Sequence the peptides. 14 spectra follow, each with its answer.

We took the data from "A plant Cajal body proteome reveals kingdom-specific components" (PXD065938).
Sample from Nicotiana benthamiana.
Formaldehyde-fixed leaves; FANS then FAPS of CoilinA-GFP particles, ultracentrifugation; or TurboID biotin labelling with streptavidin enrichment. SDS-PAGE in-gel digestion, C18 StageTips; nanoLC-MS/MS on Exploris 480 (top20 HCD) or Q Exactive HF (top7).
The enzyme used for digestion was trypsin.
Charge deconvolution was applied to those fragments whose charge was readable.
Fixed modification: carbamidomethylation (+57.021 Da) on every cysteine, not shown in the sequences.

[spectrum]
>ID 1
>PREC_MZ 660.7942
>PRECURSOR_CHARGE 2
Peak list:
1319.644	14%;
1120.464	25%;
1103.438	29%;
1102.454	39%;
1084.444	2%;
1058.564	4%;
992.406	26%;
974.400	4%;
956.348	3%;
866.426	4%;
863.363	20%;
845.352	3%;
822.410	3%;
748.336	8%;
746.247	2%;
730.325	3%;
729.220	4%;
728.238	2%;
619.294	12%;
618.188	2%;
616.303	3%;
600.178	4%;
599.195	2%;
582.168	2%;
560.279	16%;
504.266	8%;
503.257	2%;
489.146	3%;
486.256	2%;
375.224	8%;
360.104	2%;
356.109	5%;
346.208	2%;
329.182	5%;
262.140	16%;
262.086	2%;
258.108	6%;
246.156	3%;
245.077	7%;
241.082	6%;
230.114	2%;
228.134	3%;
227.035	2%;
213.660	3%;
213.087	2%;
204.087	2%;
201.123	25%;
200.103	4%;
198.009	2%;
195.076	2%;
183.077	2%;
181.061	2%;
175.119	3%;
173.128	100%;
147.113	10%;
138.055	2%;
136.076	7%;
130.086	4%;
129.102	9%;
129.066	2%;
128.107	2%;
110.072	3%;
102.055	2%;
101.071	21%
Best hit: TVQEDEDEIDK, probability 99%
Mods: none; Calculated monoisotopic mass: 1319.5729 Da; Precursor mass error: +0.7 ppm; Bond coverage: 9 of 10
Fragment ions:
m/z 101.071: imm. Q
m/z 102.055: imm. E
m/z 129.102: y1-H2O
m/z 130.086: y1-NH3
m/z 147.113: y1
m/z 173.128: a2
m/z 201.123: b2
m/z 228.134: internal-VQ
m/z 230.114: internal-QE-CO
m/z 245.077: internal-ED
m/z 258.108: internal-QE
m/z 262.140: y2
m/z 329.182: b3
m/z 360.104: internal-DED
m/z 375.224: y3
m/z 486.256: y4-H2O
m/z 489.146: internal-EDED
m/z 504.266: y4
m/z 619.294: y5
m/z 730.325: y6-H2O
m/z 748.336: y6
m/z 845.352: y7-H2O
m/z 863.363: y7
m/z 974.400: y8-H2O
m/z 992.406: y8
m/z 1102.454: y9-H2O
m/z 1103.438: y9-NH3
m/z 1120.464: y9

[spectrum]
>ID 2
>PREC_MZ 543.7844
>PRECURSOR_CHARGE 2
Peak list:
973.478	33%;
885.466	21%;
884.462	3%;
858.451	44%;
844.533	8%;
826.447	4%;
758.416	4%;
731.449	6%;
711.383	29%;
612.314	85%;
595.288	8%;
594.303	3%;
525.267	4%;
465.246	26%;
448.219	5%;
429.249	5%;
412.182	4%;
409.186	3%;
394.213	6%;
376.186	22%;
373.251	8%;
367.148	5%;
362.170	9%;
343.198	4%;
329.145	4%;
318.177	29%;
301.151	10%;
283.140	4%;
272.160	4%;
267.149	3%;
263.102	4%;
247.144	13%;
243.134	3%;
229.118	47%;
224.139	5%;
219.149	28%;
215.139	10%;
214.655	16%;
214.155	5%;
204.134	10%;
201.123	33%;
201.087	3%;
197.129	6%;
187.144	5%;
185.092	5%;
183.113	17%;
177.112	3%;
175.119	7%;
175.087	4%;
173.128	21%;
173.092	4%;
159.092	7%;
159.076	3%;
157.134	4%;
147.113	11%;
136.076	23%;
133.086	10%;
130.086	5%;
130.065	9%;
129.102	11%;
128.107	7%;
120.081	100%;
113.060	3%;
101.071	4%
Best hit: IDFVFFNGK, probability 99%
Mods: none; Calculated monoisotopic mass: 1085.5546 Da; Precursor mass error: -0.3 ppm; Bond coverage: 8 of 8
Fragment ions:
m/z 120.081: imm. F
m/z 129.102: y1-H2O
m/z 130.086: y1-NH3
m/z 147.113: y1
m/z 201.123: a2
m/z 204.134: y2
m/z 219.149: internal-FV-CO
m/z 229.118: b2
m/z 247.144: internal-FV
m/z 263.102: internal-DF
m/z 301.151: y3-NH3
m/z 318.177: y3
m/z 362.170: internal-DFV
m/z 376.186: b3
m/z 394.213: internal-FVF
m/z 409.186: internal-FFN
m/z 448.219: y4-NH3
m/z 465.246: y4
m/z 595.288: y5-NH3
m/z 612.314: y5
m/z 711.383: y6
m/z 858.451: y7
m/z 973.478: y8

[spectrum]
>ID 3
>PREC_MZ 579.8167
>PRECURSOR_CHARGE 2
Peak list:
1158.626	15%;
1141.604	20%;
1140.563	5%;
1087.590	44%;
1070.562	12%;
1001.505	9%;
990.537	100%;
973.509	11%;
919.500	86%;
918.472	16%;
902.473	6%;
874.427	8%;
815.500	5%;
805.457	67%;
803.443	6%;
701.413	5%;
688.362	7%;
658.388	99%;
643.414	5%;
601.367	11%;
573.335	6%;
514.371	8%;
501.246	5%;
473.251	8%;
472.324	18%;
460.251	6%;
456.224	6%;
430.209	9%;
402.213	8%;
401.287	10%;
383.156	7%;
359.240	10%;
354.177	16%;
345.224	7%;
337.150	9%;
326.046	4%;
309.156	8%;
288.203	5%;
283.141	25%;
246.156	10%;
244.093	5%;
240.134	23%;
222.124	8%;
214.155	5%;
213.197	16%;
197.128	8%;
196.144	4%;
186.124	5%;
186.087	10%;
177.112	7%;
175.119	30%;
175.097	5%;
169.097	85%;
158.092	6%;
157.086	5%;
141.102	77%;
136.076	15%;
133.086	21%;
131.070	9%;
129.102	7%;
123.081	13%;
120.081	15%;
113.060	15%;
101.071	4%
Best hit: APANFGEIIAR, probability 99%
Mods: none; Calculated monoisotopic mass: 1157.6193 Da; Precursor mass error: -0.4 ppm; Bond coverage: 10 of 10
Fragment ions:
m/z 120.081: imm. F
m/z 141.102: a2
m/z 158.092: y1-NH3
m/z 169.097: b2
m/z 175.119: y1
m/z 186.087: internal-AN
m/z 222.124: b3-H2O
m/z 240.134: b3
m/z 246.156: y2
m/z 283.141: internal-PAN
m/z 337.150: b4-NH3
m/z 354.177: b4
m/z 359.240: y3
m/z 430.209: internal-PANF
m/z 460.251: y8++
m/z 472.324: y4
m/z 473.251: a5
m/z 501.246: b5
m/z 601.367: y5
m/z 658.388: y6
m/z 805.457: y7
m/z 902.473: y8-NH3
m/z 919.500: y8
m/z 973.509: y9-NH3
m/z 990.537: y9
m/z 1070.562: y10-NH3
m/z 1087.590: y10
m/z 1158.626: precursor

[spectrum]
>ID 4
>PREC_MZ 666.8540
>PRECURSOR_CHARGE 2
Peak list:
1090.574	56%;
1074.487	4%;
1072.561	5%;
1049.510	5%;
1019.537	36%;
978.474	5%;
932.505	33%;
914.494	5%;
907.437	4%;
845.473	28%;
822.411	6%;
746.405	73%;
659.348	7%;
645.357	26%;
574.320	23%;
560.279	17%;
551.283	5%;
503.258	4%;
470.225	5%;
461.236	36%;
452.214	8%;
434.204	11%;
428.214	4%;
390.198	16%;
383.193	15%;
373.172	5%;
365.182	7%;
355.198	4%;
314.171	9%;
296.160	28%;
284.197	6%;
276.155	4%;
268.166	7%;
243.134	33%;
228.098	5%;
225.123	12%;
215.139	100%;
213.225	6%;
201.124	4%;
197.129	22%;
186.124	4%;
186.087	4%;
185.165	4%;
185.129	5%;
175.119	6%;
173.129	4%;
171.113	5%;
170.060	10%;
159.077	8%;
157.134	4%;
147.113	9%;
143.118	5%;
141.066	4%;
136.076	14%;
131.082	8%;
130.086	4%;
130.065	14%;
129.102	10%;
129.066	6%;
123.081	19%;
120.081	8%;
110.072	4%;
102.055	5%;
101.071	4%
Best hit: EIASSVTAIANEK, probability 99%
Mods: none; Calculated monoisotopic mass: 1331.6933 Da; Precursor mass error: +0.1 ppm; Bond coverage: 11 of 12
Fragment ions:
m/z 102.055: a1
m/z 129.102: y1-H2O
m/z 130.086: y1-NH3
m/z 131.082: internal-AS-CO
m/z 141.066: internal-AS-H2O
m/z 147.113: y1
m/z 157.134: internal-IA-CO
m/z 159.077: internal-AS
m/z 173.129: internal-VT-CO
m/z 185.129: internal-IA
m/z 186.087: internal-AN
m/z 201.124: internal-VT
m/z 215.139: a2
m/z 225.123: b2-H2O
m/z 243.134: b2
m/z 276.155: y2
m/z 296.160: b3-H2O
m/z 314.171: b3
m/z 373.172: y3-NH3
m/z 383.193: b4-H2O
m/z 390.198: y3
m/z 428.214: internal-IANE
m/z 461.236: y4
m/z 470.225: b5-H2O
m/z 574.320: y5
m/z 645.357: y6
m/z 746.405: y7
m/z 845.473: y8
m/z 914.494: y9-H2O
m/z 932.505: y9
m/z 1019.537: y10
m/z 1072.561: y11-H2O
m/z 1090.574: y11

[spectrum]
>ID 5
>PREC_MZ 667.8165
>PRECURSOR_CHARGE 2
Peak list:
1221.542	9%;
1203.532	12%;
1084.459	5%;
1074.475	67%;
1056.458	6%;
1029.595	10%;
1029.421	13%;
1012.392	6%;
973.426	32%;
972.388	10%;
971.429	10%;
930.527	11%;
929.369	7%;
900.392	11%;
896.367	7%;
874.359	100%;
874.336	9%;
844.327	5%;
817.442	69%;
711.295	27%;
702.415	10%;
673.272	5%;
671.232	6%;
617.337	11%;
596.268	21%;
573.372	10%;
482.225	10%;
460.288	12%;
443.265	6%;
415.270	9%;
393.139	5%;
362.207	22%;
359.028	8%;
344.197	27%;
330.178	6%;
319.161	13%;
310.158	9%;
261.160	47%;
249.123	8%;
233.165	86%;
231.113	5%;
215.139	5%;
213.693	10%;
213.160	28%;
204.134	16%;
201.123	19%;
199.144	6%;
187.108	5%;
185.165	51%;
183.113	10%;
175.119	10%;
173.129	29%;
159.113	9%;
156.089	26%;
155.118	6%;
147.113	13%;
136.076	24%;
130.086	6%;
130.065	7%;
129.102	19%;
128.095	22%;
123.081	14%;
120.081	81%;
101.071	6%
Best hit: LFTVYDNYDGK, probability 99%
Mods: none; Calculated monoisotopic mass: 1333.6190 Da; Precursor mass error: -0.4 ppm; Bond coverage: 10 of 10
Fragment ions:
m/z 120.081: imm. F
m/z 129.102: y1-H2O
m/z 130.086: y1-NH3
m/z 136.076: imm. Y
m/z 147.113: y1
m/z 173.129: internal-TV-CO
m/z 183.113: internal-TV-H2O
m/z 187.108: y2-NH3
m/z 201.123: internal-TV
m/z 204.134: y2
m/z 231.113: internal-FT-H2O
m/z 233.165: a2
m/z 249.123: internal-FT
m/z 261.160: b2
m/z 319.161: y3
m/z 344.197: b3-H2O
m/z 362.207: b3
m/z 393.139: internal-YDN
m/z 443.265: b4-H2O
m/z 482.225: y4
m/z 596.268: y5
m/z 711.295: y6
m/z 874.359: y7
m/z 973.426: y8
m/z 1056.458: y9-H2O
m/z 1074.475: y9
m/z 1203.532: y10-H2O
m/z 1221.542: y10

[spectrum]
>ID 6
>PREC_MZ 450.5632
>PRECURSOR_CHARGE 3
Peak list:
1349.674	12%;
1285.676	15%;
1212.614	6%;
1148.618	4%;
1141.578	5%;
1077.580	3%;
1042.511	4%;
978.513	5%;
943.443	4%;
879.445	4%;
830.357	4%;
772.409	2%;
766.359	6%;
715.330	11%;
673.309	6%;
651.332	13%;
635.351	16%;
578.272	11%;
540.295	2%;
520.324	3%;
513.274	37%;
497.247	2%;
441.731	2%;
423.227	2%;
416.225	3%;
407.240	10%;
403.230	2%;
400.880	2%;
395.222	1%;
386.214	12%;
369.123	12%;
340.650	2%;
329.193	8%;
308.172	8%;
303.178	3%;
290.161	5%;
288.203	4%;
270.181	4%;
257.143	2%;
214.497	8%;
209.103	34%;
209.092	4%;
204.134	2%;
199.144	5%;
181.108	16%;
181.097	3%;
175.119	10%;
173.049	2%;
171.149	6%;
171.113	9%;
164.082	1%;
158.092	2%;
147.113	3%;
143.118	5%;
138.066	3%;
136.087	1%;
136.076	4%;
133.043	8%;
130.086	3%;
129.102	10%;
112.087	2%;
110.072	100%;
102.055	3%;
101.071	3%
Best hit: HAVVLDHQM[+15.9949]QR, probability 99%
Mods: oxidation on M9; Calculated monoisotopic mass: 1348.6670 Da; Precursor mass error: +0.6 ppm; Bond coverage: 9 of 10
Fragment ions:
m/z 101.071: imm. Q
m/z 110.072: imm. H
m/z 112.087: imm. R-NH3
m/z 143.118: internal-AV-CO
m/z 158.092: y1-NH3
m/z 171.113: internal-AV
m/z 171.149: internal-VV-CO
m/z 175.119: y1
m/z 181.108: a2
m/z 199.144: internal-VV
m/z 209.103: b2
m/z 270.181: internal-AVV
m/z 290.161: b3-H2O
m/z 303.178: y2
m/z 308.172: b3
m/z 386.214: y3-CH4SO
m/z 407.240: b4
m/z 441.731: b8-H2O++
m/z 520.324: b5
m/z 578.272: y4
m/z 635.351: b6
m/z 651.332: y5-CH4SO
m/z 715.330: y5
m/z 766.359: y6-CH4SO
m/z 772.409: b7
m/z 830.357: y6
m/z 879.445: y7-CH4SO
m/z 943.443: y7
m/z 978.513: y8-CH4SO
m/z 1042.511: y8
m/z 1077.580: y9-CH4SO
m/z 1141.578: y9
m/z 1148.618: y10-CH4SO
m/z 1212.614: y10
m/z 1349.674: precursor

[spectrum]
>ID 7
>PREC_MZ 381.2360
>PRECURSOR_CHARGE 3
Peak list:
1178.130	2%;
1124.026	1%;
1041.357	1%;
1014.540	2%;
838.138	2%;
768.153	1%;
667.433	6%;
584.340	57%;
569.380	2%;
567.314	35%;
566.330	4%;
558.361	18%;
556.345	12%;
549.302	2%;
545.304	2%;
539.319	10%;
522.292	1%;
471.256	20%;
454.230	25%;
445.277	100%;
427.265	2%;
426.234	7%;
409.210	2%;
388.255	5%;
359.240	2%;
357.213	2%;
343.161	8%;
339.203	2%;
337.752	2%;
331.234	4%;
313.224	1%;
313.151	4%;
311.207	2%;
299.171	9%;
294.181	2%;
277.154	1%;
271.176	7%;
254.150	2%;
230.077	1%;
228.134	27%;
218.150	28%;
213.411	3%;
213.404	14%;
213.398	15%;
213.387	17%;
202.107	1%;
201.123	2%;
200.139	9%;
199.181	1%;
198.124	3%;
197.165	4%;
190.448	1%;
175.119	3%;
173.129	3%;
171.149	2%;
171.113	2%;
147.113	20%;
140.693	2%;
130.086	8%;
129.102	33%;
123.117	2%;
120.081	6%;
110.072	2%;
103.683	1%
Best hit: KLDNLIGGLAK, probability 99%
Mods: none; Calculated monoisotopic mass: 1140.6867 Da; Precursor mass error: -0.4 ppm; Bond coverage: 8 of 10
Fragment ions:
m/z 129.102: y1-H2O
m/z 130.086: y1-NH3
m/z 147.113: y1
m/z 171.113: internal-IG
m/z 200.139: y2-H2O
m/z 201.123: y2-NH3
m/z 218.150: y2
m/z 228.134: internal-NL
m/z 230.077: internal-DN
m/z 299.171: internal-GGLA
m/z 313.224: y3-H2O
m/z 331.234: y3
m/z 339.203: b3-H2O
m/z 343.161: internal-LDN
m/z 357.213: b3
m/z 388.255: y4
m/z 445.277: y5
m/z 454.230: b4-NH3
m/z 471.256: b4
m/z 556.345: a5
m/z 558.361: y6
m/z 566.330: b5-H2O
m/z 567.314: b5-NH3
m/z 584.340: b5

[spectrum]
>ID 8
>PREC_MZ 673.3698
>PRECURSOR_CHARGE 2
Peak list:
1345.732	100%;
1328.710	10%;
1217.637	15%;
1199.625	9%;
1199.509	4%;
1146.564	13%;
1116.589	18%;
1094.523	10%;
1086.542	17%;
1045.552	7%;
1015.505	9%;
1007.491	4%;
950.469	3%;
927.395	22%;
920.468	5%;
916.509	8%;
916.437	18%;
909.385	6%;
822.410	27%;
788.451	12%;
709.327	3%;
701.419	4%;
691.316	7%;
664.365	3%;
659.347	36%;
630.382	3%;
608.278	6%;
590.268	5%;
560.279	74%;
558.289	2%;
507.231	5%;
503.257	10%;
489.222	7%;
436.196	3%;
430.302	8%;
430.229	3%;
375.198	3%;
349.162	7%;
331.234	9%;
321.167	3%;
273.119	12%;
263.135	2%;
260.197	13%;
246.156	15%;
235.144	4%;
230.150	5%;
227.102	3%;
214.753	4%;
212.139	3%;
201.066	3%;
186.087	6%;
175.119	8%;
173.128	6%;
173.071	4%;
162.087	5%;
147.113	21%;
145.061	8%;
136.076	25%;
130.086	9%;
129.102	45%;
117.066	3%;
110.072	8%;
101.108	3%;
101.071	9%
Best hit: KTAEQSAAEVALK, probability 99%
Mods: none; Calculated monoisotopic mass: 1344.7249 Da; Precursor mass error: +0.1 ppm; Bond coverage: 11 of 12
Fragment ions:
m/z 101.071: imm. Q
m/z 101.108: a1
m/z 129.102: y1-H2O
m/z 130.086: y1-NH3
m/z 147.113: y1
m/z 212.139: b2-H2O
m/z 230.150: b2
m/z 260.197: y2
m/z 331.234: y3
m/z 430.229: b4
m/z 430.302: y4
m/z 558.289: b5
m/z 630.382: y6
m/z 664.365: precursor-H2O++
m/z 701.419: y7
m/z 788.451: y8
m/z 916.437: b9
m/z 916.509: y9
m/z 1015.505: b10
m/z 1045.552: y10
m/z 1086.542: b11
m/z 1116.589: y11
m/z 1199.625: b12
m/z 1217.637: y12
m/z 1345.732: precursor

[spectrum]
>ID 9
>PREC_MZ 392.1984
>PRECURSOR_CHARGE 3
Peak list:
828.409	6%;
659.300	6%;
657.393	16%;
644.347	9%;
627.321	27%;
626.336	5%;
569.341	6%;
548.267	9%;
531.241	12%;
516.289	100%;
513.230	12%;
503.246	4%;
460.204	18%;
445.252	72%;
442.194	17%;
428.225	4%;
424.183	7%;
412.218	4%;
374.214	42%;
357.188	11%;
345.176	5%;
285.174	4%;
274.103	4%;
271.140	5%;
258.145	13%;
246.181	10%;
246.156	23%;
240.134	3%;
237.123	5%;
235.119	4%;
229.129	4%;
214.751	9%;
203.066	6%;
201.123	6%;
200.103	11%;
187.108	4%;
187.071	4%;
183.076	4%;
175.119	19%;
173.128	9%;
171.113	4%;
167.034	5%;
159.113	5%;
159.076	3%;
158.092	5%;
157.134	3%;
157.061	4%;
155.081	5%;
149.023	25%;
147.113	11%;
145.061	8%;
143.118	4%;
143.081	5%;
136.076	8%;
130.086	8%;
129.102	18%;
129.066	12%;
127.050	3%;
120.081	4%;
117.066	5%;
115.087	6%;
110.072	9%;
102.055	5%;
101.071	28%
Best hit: SGLSDAQAAQAR, probability 99%
Mods: none; Calculated monoisotopic mass: 1173.5738 Da; Precursor mass error: -0.4 ppm; Bond coverage: 10 of 11
Fragment ions:
m/z 101.071: imm. Q
m/z 115.087: internal-AA-CO
m/z 117.066: a2
m/z 127.050: b2-H2O
m/z 143.081: internal-AA
m/z 143.118: internal-GL-CO
m/z 145.061: b2
m/z 158.092: y1-NH3
m/z 159.076: internal-DA-CO
m/z 171.113: internal-GL
m/z 173.128: internal-LS-CO
m/z 175.119: y1
m/z 187.071: internal-DA
m/z 200.103: internal-AQ
m/z 201.123: internal-LS
m/z 203.066: internal-SD
m/z 229.129: y2-NH3
m/z 240.134: b3-H2O
m/z 246.156: y2
m/z 258.145: b3
m/z 271.140: internal-AQA
m/z 274.103: internal-SDA
m/z 345.176: b4
m/z 357.188: y3-NH3
m/z 374.214: y3
m/z 428.225: y4-NH3
m/z 442.194: b5-H2O
m/z 445.252: y4
m/z 460.204: b5
m/z 503.246: a6
m/z 513.230: b6-H2O
m/z 516.289: y5
m/z 531.241: b6
m/z 627.321: y6-NH3
m/z 644.347: y6
m/z 659.300: b7

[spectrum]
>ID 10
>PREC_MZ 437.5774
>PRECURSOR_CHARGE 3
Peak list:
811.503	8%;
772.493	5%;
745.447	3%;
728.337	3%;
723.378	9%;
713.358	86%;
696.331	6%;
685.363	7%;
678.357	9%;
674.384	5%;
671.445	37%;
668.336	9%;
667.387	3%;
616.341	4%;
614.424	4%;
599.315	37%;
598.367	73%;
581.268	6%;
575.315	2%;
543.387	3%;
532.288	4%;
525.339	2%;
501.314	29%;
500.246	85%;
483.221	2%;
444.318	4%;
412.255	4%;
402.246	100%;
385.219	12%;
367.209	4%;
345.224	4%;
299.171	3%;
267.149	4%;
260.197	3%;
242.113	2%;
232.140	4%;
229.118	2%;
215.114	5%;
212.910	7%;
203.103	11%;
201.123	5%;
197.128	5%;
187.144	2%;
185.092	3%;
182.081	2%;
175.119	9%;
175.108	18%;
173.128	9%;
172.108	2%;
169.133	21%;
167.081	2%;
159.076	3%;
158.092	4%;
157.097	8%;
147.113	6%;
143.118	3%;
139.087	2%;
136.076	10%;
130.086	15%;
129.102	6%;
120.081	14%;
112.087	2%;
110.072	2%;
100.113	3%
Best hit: RLDDVNPVGLGR, probability 99%
Mods: none; Calculated monoisotopic mass: 1309.7102 Da; Precursor mass error: +0.1 ppm; Bond coverage: 9 of 11
Fragment ions:
m/z 112.087: imm. R-NH3
m/z 129.102: internal-VG-CO
m/z 157.097: internal-VG
m/z 158.092: y1-NH3
m/z 169.133: internal-PV-CO
m/z 175.119: y1
m/z 197.128: internal-PV
m/z 201.123: internal-LD-CO
m/z 215.114: y2-NH3
m/z 229.118: internal-LD
m/z 232.140: y2
m/z 242.113: b4-NH3++
m/z 345.224: y3
m/z 367.209: b3-H2O
m/z 385.219: b3
m/z 402.246: y4
m/z 483.221: b4-NH3
m/z 500.246: b4
m/z 501.314: y5
m/z 598.367: y6
m/z 599.315: b5
m/z 685.363: a6
m/z 696.331: b6-NH3
m/z 713.358: b6

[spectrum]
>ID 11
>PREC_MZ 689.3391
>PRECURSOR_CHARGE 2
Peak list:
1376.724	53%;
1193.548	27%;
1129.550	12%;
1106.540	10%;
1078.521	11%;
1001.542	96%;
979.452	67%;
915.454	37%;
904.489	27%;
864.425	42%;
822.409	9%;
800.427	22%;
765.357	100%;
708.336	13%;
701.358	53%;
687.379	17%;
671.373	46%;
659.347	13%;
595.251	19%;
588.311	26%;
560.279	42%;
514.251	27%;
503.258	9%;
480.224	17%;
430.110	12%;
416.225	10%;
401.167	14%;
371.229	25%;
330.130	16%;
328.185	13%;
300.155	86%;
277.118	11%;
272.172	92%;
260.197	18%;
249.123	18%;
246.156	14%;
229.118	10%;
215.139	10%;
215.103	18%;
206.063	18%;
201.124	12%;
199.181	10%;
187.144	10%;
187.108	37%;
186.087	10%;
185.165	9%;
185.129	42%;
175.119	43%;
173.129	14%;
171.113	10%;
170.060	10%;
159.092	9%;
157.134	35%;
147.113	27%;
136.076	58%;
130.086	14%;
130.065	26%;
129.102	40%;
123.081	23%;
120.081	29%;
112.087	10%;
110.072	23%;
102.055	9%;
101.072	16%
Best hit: LADVDVGIDM[+15.9949]GTR, probability 99%
Mods: oxidation on M10; Calculated monoisotopic mass: 1376.6606 Da; Precursor mass error: +2.2 ppm; Bond coverage: 9 of 12; Source protein: ABC transporter F family member 4-like (LOC104220338, A0A1U7VNL0)
Fragment ions:
m/z 112.087: imm. R-NH3
m/z 157.134: a2
m/z 175.119: y1
m/z 185.129: b2
m/z 300.155: b3
m/z 330.130: internal-DVD
m/z 401.167: internal-ADVD
m/z 416.225: y4-CH4SO
m/z 480.224: y4
m/z 514.251: b5
m/z 595.251: y5
m/z 701.358: y7-CH4SO
m/z 708.336: y6
m/z 765.357: y7
m/z 800.427: y8-CH4SO
m/z 864.425: y8
m/z 915.454: y9-CH4SO
m/z 979.452: y9
m/z 1078.521: y10
m/z 1129.550: y11-CH4SO
m/z 1193.548: y11

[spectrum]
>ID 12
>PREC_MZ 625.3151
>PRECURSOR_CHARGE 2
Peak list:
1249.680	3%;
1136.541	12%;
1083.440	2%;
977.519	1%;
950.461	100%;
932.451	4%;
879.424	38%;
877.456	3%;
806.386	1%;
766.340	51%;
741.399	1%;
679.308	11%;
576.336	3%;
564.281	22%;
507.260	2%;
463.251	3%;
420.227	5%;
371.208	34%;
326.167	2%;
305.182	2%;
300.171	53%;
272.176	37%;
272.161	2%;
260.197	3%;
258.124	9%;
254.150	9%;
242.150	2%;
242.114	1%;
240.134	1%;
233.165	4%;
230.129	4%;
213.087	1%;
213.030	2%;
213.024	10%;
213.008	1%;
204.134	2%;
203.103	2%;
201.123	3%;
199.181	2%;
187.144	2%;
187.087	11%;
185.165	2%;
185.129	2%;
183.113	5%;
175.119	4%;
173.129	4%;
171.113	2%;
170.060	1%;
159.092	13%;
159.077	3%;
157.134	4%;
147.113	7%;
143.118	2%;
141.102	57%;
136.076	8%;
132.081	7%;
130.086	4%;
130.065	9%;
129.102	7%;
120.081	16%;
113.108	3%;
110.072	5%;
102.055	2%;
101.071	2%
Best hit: IWAISDGSCLK, probability 99%
Mods: only the fixed ones; Calculated monoisotopic mass: 1248.6173 Da; Precursor mass error: -1.3 ppm; Bond coverage: 10 of 10
Fragment ions:
m/z 129.102: y1-H2O
m/z 130.086: y1-NH3
m/z 147.113: y1
m/z 157.134: internal-AI-CO
m/z 159.092: imm. W
m/z 173.129: internal-IS-CO
m/z 183.113: internal-IS-H2O
m/z 185.129: internal-AI
m/z 201.123: internal-IS
m/z 230.129: internal-WA-CO
m/z 254.150: internal-AIS-H2O
m/z 258.124: internal-WA
m/z 260.197: y2
m/z 272.161: internal-AIS
m/z 272.176: a2
m/z 300.171: b2
m/z 371.208: b3
m/z 420.227: y3
m/z 507.260: y4
m/z 564.281: y5
m/z 679.308: y6
m/z 766.340: y7
m/z 879.424: y8
m/z 932.451: y9-H2O
m/z 950.461: y9
m/z 1136.541: y10

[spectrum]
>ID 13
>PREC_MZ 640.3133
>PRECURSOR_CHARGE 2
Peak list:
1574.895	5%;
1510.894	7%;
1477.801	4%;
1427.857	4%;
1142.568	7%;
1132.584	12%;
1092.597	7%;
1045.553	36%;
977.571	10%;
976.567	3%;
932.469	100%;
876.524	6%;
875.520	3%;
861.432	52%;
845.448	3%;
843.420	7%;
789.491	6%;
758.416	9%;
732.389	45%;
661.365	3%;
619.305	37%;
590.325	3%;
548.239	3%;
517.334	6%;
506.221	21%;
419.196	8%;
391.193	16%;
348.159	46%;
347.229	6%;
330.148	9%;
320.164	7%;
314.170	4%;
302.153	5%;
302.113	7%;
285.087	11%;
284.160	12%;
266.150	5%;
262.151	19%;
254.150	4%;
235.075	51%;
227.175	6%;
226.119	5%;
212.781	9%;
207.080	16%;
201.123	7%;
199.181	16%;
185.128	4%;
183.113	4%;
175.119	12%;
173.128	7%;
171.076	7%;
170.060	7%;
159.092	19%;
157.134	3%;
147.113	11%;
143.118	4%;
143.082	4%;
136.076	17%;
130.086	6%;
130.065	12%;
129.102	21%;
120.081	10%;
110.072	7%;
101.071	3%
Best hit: M[+15.9949]SLAELLDESR, probability 99%
Mods: oxidation on M1; Calculated monoisotopic mass: 1278.6126 Da; Precursor mass error: -0.4 ppm; Bond coverage: 10 of 10
Fragment ions:
m/z 157.134: internal-LA-CO
m/z 171.076: b2-CH4SO
m/z 173.128: internal-SL-CO
m/z 175.119: y1
m/z 183.113: internal-SL-H2O
m/z 185.128: internal-LA
m/z 199.181: internal-LL-CO
m/z 201.123: internal-SL
m/z 207.080: a2
m/z 227.175: internal-LL
m/z 235.075: b2
m/z 262.151: y2
m/z 284.160: b3-CH4SO
m/z 314.170: internal-LAE
m/z 320.164: a3
m/z 330.148: b3-H2O
m/z 348.159: b3
m/z 391.193: y3
m/z 419.196: b4
m/z 506.221: y4
m/z 548.239: b5
m/z 619.305: y5
m/z 732.389: y6
m/z 843.420: y7-H2O
m/z 861.432: y7
m/z 932.469: y8
m/z 1045.553: y9
m/z 1132.584: y10

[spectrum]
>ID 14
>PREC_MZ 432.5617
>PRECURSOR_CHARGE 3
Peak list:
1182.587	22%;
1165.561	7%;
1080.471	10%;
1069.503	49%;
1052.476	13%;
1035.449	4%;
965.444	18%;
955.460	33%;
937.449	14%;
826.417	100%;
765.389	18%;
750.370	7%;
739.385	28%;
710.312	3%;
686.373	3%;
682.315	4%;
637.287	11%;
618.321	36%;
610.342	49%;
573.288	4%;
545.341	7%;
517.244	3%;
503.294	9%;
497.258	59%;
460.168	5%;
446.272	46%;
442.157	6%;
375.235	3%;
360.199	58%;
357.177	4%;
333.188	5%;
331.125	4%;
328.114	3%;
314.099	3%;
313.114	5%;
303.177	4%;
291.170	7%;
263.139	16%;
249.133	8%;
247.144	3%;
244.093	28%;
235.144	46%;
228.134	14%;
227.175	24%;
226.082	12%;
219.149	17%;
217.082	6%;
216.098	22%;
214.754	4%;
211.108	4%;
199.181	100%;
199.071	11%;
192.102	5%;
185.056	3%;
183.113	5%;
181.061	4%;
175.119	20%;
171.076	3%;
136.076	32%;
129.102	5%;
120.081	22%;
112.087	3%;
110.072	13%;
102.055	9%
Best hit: ILNESELHGQR, probability 99%
Mods: none; Calculated monoisotopic mass: 1294.6630 Da; Precursor mass error: +0.2 ppm; Bond coverage: 10 of 10
Fragment ions:
m/z 102.055: imm. E
m/z 110.072: imm. H
m/z 112.087: imm. R-NH3
m/z 175.119: y1
m/z 199.071: internal-ES-H2O
m/z 199.181: a2
m/z 216.098: internal-NE-CO
m/z 217.082: internal-ES
m/z 226.082: internal-NE-H2O
m/z 227.175: b2
m/z 228.134: internal-LN
m/z 244.093: internal-NE
m/z 249.133: y4++
m/z 303.177: y2
m/z 313.114: internal-NES-H2O
m/z 331.125: internal-NES
m/z 357.177: internal-LNE
m/z 360.199: y3
m/z 460.168: internal-NESE
m/z 497.258: y4
m/z 610.342: y5
m/z 739.385: y6
m/z 826.417: y7
m/z 937.449: y8-H2O
m/z 955.460: y8
m/z 1052.476: y9-NH3
m/z 1069.503: y9
m/z 1165.561: y10-NH3
m/z 1182.587: y10